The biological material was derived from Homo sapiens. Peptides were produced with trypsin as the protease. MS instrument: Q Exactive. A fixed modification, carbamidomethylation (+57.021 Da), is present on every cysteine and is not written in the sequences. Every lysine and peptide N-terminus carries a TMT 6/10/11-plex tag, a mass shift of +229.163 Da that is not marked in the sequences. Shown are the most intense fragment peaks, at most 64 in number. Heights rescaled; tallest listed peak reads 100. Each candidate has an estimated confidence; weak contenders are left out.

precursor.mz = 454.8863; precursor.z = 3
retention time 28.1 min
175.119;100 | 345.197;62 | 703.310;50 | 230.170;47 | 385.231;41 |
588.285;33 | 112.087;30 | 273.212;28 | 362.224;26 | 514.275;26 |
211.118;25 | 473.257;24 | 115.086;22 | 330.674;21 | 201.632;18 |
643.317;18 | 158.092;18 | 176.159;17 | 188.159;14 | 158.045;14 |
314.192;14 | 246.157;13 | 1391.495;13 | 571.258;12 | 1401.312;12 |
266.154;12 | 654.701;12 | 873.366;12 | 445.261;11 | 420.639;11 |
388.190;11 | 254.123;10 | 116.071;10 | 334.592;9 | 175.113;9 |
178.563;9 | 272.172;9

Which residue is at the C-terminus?
Arginine, i.e. R.

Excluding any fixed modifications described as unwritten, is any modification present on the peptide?
The answer is no.

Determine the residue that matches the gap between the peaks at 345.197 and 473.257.
Gap: 128.060 | Match: glutamine (Q) | Residue mass: 128.059

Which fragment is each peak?
mz,ion
112.09,Imm-R-17
158.09,y1-17
175.12,y1
201.63,y3(2+)
230.17,tag ion
266.15,y4(2+)
314.19,y2-17
330.67,y5(2+)
345.20,b1
385.23,y3-17
388.19,y6(2+)
445.26,a2
473.26,b2
514.28,y4-17
571.26,b3-17
588.29,b3
643.32,y5-17
703.31,b4
873.37,y7-17

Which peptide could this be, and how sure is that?
DQDDEEARR
ID confidence: confident, 99%
Other candidates: none

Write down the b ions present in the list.
b1, b2, b3 and b4.

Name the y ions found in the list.
y1, y3, y4, y5 and y6.

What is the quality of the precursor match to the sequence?
Calculated m/z 454.8864 implies an error of -0.3 ppm.

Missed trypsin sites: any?
1, namely after R8.